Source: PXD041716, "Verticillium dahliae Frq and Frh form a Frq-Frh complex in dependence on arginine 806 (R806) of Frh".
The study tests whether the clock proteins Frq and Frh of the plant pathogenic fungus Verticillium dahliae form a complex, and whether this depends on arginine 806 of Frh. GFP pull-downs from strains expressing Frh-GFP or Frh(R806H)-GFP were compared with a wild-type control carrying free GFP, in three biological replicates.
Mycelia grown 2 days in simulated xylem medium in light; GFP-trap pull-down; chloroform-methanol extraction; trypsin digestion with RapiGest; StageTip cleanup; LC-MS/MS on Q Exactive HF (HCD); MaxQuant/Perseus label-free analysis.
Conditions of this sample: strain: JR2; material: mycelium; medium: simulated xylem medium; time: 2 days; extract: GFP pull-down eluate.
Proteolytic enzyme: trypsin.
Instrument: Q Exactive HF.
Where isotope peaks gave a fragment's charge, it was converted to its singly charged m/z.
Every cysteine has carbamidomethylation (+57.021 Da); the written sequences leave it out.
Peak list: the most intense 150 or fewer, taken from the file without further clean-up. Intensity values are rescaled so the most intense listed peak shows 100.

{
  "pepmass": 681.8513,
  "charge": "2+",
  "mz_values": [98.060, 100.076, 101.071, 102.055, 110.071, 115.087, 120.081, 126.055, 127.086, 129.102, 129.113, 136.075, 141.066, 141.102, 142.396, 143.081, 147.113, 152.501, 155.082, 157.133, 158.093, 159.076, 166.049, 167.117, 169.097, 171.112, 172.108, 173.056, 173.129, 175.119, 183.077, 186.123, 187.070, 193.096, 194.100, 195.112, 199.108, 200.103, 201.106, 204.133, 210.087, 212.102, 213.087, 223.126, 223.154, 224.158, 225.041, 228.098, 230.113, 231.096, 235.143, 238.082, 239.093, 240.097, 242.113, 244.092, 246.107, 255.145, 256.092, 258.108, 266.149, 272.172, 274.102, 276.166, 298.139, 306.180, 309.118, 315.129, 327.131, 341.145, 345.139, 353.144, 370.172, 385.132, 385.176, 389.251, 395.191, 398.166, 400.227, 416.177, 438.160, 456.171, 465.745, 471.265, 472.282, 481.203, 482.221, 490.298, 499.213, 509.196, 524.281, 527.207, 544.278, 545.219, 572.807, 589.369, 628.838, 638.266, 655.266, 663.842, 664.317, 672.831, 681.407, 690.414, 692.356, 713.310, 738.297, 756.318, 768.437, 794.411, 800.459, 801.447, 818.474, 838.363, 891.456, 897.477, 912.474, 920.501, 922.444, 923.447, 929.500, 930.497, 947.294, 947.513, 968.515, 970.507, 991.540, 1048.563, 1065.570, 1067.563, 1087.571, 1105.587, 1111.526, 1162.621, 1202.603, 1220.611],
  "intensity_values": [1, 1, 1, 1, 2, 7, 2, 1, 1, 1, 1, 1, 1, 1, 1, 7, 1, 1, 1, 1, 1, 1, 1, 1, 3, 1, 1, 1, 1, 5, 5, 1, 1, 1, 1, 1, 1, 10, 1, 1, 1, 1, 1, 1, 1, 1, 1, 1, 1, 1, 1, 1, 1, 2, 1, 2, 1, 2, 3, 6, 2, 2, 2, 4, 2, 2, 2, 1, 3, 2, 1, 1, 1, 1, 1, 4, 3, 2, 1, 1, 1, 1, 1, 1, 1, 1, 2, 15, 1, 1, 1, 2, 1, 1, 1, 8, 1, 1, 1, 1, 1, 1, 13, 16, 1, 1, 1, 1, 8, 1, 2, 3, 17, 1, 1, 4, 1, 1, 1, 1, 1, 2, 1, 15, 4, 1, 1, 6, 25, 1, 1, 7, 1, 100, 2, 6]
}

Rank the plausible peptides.
AADGTEQTVTLTR - high

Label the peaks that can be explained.
101.071 = imm(Q) | 102.055 = imm(E) | 115.087 = a2 | 129.113 = imm(R) | 141.066 = internal-GT-H2O | 143.081 = b2 | 158.093 = y1-NH3 | 159.076 = internal-GT | 173.056 = internal-DG | 175.119 = y1 | 187.070 = internal-AD | 213.087 = internal-TE-H2O | 230.113 = a3 | 231.096 = internal-TE | 240.097 = b3-H2O | 244.092 = internal-ADG | 256.092 = internal-DGT-H2O | 258.108 = b3 | 274.102 = internal-DGT | 276.166 = y2 | 315.129 = b4 | 345.139 = internal-ADGT | 389.251 = y3 | 398.166 = b5-H2O | 416.177 = b5 | 465.745 = y8-NH3²⁺ | 490.298 = y4 | 527.207 = b6-H2O | 545.219 = b6 | 589.369 = y5 | 655.266 = b7-H2O | 690.414 = y6 | 756.318 = b8-H2O | 800.459 = y7-H2O | 801.447 = y7-NH3 | 818.474 = y7 | 929.500 = y8-H2O | 930.497 = y8-NH3 | 947.513 = y8 | 1048.563 = y9 | 1087.571 = y10-H2O | 1105.587 = y10 | 1202.603 = y11-H2O | 1220.611 = y11

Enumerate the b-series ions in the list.
b2, b3, b4, b5 and b6.

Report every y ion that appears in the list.
y1, y2, y3, y4, y5, y6, y7, y8, y9, y10 and y11.

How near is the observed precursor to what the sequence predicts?
Referenced to the computed m/z of 681.8466, the error is +6.9 ppm.

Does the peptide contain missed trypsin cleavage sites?
No, none.